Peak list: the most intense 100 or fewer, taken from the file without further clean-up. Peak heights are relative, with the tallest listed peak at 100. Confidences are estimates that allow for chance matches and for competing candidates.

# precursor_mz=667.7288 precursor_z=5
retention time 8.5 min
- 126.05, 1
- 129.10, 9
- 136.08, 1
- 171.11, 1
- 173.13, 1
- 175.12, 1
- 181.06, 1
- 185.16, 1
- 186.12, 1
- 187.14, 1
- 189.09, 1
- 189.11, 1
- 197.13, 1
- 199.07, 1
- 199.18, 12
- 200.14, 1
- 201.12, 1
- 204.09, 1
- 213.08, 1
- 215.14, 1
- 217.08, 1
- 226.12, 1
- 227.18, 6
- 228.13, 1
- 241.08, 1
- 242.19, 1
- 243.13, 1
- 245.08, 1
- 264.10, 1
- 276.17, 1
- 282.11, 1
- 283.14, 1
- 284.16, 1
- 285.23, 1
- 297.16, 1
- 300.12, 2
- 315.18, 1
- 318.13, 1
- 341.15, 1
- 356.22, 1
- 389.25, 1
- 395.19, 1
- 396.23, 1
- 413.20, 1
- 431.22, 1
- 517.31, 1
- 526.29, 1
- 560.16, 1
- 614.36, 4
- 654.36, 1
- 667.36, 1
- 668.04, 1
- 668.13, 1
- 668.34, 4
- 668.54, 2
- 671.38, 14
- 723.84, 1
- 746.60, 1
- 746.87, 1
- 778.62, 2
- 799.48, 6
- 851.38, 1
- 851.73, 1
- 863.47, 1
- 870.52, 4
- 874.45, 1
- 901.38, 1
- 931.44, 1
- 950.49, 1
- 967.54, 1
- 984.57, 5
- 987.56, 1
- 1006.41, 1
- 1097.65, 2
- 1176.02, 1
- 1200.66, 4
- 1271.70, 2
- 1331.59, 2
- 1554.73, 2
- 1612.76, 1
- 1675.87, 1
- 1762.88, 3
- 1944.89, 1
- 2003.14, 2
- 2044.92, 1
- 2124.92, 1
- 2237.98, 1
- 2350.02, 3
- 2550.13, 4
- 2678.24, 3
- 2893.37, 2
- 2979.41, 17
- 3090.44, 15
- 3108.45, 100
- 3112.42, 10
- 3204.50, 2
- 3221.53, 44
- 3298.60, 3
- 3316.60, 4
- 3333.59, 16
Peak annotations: 175.12 (y1 +R) | 276.17 (y2 +T) | 389.25 (y3 +L) | 517.31 (y4 +Q) | 614.36 (y5 +P) | 671.38 (y6 +G) | 799.48 (y7 +K) | 870.52 (y8 +A) | 984.57 (y9 +N) | 1097.65 (y10 +L) | 1200.66 (y11 +C) | 1271.70 (y12 +A) | 1762.88 (y17) | 2350.02 (y22) | 2550.13 (y24 +SL) | 2678.24 (y25 +K) | 2979.41 (y28 +STL) | 3108.45 (y29 +E) | 1554.73 (y29++) | 3221.53 (y30 +L) | 227.18 (b2 +IL) | 356.22 (b3 +E) | 2237.98 (b21) | 186.12 (y3-H2O++) | 654.36 (y6-NH3) | 967.54 (y9-NH3) | 3090.44 (y29-H2O) | 3204.50 (y30-NH3) | 526.29 (b5-H2O) | 1944.89 (b18-H2O) | 199.18 (a2) | 173.13 (int SL-CO) | 187.14 (int TL-CO) | 189.09 (int ST) | 197.13 (int TL-H2O) | 199.07 (int ES-H2O) | 200.14 (int AK) | 201.12 (int SL) | 213.08 (int CH-CO) | 215.14 (int TL) | 217.08 (int ES) | 226.12 (int PQ) | 228.13 (int LN) | 241.08 (int CH) | 242.19 (int LK) | 243.13 (int LE) | 245.08 (int DE) | 283.14 (int GPQ) | 300.12 (int EST-H2O) | 318.13 (int EST) | 396.23 (int GPQL) | 431.22 (int LEST)
Plausible peptides:
1. ILESTLKSLDECCHSESSTACLNAKGPQLTR	99%
Formula: C137H232N40O50S3
Intensity explained: 78%
Observed mass: 3333.608 Da
Order taken from the database: S4-L6, S8-L9, D10-H14, S15-T19

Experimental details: Culture supernatant lysed in LDS buffer with beta-mercaptoethanol, heated, sonicated, bead-disrupted; proteins bound to Sera-Mag beads (SP3), ethanol-washed, on-bead trypsin digestion 15 min at 50°C; LC-MS/MS on Q Exactive. Experimental condition: strain: Vero; material: cell culture supernatant; extract: SP3 bead-based trypsin digest. The enzyme used for digestion was trypsin. The instrument in this experiment was Q Exactive.